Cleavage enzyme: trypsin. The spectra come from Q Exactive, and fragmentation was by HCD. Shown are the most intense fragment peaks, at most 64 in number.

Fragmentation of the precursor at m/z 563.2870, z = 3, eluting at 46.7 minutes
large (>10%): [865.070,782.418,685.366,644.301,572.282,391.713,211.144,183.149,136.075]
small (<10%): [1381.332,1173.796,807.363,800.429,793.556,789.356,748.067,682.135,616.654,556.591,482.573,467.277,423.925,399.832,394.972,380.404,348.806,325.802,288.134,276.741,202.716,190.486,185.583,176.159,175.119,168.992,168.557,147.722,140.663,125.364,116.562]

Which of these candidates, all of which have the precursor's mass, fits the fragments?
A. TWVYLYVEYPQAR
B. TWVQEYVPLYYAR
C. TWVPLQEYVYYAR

It's B: TWVQEYVPLYYAR.

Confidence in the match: 99%
Explained peaks:
mz,ion
782.418,y6
136.075,imm Y
391.713,y6 2+
572.282,y4
183.149,int PL-CO
685.366,y5
644.301,b5
211.144,int PL
807.363,b6
789.356,b6-H2O
175.119,y1
288.134,b2